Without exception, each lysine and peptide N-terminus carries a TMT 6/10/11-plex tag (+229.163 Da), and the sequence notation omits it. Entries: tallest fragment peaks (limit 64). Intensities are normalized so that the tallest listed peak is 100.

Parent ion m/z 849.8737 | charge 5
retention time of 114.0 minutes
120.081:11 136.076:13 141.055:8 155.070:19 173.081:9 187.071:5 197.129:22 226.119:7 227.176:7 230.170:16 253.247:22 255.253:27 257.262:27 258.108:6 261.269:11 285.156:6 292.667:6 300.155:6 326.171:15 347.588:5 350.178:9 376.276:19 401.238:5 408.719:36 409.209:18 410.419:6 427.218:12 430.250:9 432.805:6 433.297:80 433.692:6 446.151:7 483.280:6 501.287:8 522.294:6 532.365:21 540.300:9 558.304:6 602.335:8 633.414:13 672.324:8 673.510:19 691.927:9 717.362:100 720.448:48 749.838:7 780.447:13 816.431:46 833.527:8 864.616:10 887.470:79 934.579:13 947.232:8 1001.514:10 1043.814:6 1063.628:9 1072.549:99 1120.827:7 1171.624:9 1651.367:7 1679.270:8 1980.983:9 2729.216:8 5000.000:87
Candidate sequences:
  AEATDVANAVLDGSDAILLGAETLIGLYPVETISTVGK [90%]
Calculated monoisotopic mass: 4244.3085 Da; Error: +5.6 ppm; Bond coverage: 17 of 37; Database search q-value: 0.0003; Organism: Pisum sativum; Neutral mass: 4244.332 Da; Order not fixed by the main ion series: A1-E2, L11-V30
Explained peaks: 376.276 (y1+ +K), 433.297 (y2+ +G), 532.365 (y3+ +V), 633.414 (y4+ +T), 720.448 (y5+ +S), 833.527 (y6+ +I), 934.579 (y7+ +T), 1063.628 (y8+ +E), 430.250 (b2+ +AE), 501.287 (b3+ +A), 602.335 (b4+ +T), 717.362 (b5+ +D), 816.431 (b6+ +V), 887.470 (b7+ +A), 1001.514 (b8+ +N), 1072.549 (b9+ +A), 1171.624 (b10+ +V), 483.280 (b3-H2O+), 187.071 (int. DA), 197.129 (int. PV), 227.176 (int. IL), 258.108 (int. GAE), 285.156 (int. VAN), 300.155 (int. DAI), 326.171 (int. PVE), 401.238 (int. ISTV), 427.218 (int. PVET), 540.300 (int. PVETI), 136.076 (imm Y), 230.170 (intact tag)

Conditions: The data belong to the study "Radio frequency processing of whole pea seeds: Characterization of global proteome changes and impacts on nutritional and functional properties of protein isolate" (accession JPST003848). Species of origin: Lathyrus oleraceus subsp. oleraceus. Sample details: material: seed protein isolate. Proteins were proteolysed with trypsin. Note that the instrument was Q Exactive.